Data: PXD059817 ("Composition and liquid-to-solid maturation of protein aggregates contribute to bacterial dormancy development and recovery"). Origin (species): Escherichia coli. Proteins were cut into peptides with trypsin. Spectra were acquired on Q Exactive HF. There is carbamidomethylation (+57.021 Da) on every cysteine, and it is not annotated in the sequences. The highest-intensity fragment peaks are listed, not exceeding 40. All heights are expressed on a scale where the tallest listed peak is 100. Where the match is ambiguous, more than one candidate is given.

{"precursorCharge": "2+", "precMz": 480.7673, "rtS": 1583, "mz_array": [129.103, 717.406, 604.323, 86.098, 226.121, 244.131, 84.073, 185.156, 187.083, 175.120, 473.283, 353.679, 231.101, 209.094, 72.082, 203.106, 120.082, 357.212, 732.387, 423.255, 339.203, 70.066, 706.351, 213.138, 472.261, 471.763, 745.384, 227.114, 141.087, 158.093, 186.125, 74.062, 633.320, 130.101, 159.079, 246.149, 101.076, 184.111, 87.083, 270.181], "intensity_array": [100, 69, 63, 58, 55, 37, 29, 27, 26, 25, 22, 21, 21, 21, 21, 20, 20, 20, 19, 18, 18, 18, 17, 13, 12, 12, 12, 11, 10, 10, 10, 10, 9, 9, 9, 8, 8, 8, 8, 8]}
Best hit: DKLMNLAR
Posterior probability: 99%
PTMs: none | Molecular formula: C40H73N13O12S | Backbone bonds with an ion: 5 of 7 | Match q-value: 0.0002 | From protein: DNA-binding dual transcriptional regulator OmpR (ompR, P0AA18) | Location: 183-190 | Protein's organism: Escherichia coli | Order taken from the database: N5-A7
Peaks accounted for: 86.10 = imm L/I; 158.09 = y1-17; 175.12 = y1; 226.12 = b2-18; 244.13 = b2; 339.20 = b3-18; 357.21 = b3; 423.26 = y7(2+); 471.76 = precursor-18(2+); 472.26 = precursor-17(2+); 473.28 = y4; 604.32 = y5; 717.41 = y6